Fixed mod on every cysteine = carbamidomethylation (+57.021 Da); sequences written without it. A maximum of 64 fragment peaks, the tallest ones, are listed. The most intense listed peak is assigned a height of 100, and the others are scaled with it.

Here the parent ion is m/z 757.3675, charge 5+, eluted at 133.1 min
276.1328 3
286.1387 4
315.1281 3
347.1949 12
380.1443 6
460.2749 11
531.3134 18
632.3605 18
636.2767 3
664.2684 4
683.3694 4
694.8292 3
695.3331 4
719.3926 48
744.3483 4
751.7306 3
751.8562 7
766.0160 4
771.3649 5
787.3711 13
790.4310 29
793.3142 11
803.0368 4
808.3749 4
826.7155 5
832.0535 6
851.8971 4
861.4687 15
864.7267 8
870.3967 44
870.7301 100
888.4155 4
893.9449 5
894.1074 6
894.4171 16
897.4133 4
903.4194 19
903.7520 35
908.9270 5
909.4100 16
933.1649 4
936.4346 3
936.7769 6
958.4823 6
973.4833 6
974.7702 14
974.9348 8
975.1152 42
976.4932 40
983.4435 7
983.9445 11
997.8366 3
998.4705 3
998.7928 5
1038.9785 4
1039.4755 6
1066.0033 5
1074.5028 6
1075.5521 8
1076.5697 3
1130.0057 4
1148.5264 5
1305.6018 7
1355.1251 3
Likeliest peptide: SYEFHEPLRTQNAEDMKAFQADVVDAASTALAEK (high, 99%)
Backbone bonds with an ion: 23 of 33
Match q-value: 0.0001
Precursor neutral mass: 3781.801 Da
Order not shown by the fragments: S1-E3, F4-H5, P7-Q11, F19-Q20, A32-K34
Fragment matches: b22+++ M+1 = 870.73, y7 = 719.39, b22+++ = 870.40, y10 = 976.49, b23+++ M+1 = 903.75, y8 = 790.43, b23+++ = 903.42, y6 = 632.36, y5 = 531.31, b15++ = 909.41, y9 = 861.47, b25+++ = 974.77, b13++ = 787.37, y3 = 347.19, b6 = 793.31, y4 = 460.27, y11 = 1075.55, b16++ = 974.93, b12++ = 751.86, b17++ M+1 = 1039.48, b24+++ M+1 = 936.78, b3 = 380.14, b21+++ = 832.05, y10-H2O = 958.48, b18++ = 1074.50, b14++ = 851.90, b11++ M+1 = 695.33, b17++ = 1038.98, int ADV = 286.14, b20+++ = 808.37, b5 = 664.27, b26+++ = 998.47, int FQ = 276.13, a5 = 636.28, b24+++ = 936.43, int NAE = 315.13, b11++ = 694.83

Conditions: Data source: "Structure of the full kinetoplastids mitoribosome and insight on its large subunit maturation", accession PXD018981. Species in the dataset: Leishmania tarentolae and Trypanosoma cruzi cruzi. The proteins underwent trypsin digestion. Measured on Q Exactive.